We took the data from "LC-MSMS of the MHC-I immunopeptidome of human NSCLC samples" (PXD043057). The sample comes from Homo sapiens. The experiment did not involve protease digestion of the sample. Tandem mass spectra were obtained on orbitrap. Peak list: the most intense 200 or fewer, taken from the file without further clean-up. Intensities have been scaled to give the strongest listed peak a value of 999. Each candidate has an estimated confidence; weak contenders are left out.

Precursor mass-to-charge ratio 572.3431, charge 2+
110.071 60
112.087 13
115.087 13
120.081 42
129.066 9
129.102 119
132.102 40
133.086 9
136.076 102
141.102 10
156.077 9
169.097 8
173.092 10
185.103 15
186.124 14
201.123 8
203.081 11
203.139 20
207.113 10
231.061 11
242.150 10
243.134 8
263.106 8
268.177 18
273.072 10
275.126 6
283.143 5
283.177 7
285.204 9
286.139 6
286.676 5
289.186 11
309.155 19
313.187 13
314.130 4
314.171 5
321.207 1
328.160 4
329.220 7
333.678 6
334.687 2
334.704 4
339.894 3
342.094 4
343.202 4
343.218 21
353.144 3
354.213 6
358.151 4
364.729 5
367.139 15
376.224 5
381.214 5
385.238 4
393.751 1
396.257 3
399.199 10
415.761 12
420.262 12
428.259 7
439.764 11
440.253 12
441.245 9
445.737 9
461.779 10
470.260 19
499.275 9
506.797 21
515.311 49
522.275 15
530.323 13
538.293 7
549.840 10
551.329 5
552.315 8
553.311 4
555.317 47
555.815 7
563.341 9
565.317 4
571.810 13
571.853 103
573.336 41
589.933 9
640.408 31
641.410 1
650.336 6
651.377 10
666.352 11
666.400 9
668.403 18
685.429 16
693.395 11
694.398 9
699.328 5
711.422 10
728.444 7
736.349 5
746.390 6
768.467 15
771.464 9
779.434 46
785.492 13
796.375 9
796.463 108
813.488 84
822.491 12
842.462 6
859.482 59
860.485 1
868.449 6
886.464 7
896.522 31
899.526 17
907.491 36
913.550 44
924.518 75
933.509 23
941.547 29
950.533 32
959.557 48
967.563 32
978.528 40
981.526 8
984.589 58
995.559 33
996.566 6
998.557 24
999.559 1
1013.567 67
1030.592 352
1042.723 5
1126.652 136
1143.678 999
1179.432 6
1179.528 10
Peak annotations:
y1 132.102
y2 203.139
y6 728.444
y7 859.482
b2 285.204
b4++ 286.676
b5 685.429
b5++ 343.218
b6 813.488
b7 941.547
b8++ 506.797
y3-H2O 313.187
y3-NH3 314.171
y4-H2O 441.245
y6-NH3 711.422
y7-NH3 842.462
y8-NH3 998.557
b2-NH3 268.177
b4-NH3 555.317
b5-NH3 668.403
b5-NH3++ 334.704
b6-NH3 796.463
b7-NH3 924.518
b8-NH3 995.559
a6 785.492
a7 913.550
parent-H2O++ 563.341
parent 1143.678
imm. R-NH3 112.087
y7 isotope 860.485
b8-NH3 isotope 996.566
y8-NH3 isotope 999.559
ID: KRMRLQQAL
Match probability: 0.99
Formula: C48H90N18O12S; Theoretical neutral mass: 1142.6706 Da; Backbone bonds with an ion: 7 of 8; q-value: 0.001; From protein: Mediator of RNA polymerase II transcription subunit 31 (MED31, Q9Y3C7); Residues: 111-119